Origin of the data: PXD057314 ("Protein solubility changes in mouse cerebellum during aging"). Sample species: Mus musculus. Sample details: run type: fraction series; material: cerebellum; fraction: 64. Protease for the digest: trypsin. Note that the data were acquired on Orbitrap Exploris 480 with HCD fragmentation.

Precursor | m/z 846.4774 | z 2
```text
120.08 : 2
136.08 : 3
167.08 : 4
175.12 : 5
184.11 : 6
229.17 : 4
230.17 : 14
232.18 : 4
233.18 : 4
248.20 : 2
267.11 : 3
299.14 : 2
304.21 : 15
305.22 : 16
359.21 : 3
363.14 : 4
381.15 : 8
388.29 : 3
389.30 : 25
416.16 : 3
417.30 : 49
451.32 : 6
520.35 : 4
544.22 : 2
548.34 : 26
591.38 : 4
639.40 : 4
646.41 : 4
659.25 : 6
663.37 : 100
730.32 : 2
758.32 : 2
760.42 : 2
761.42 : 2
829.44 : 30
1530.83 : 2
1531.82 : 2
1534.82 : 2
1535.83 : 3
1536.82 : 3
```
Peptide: [TMTpro]-LIDEYDSTK[TMTpro] - 90%
Formula: C63[13C]14H124N12[15N]4O25; Monoisotopic mass: 1690.9275 Da; Species: Mus musculus; Stretches of unproven order: L1-D3, E4-D6, S7-T8
Ions assigned:
136.08: immonium Y
305.22: tag ion
451.32: y1
639.40: y3
646.41: b3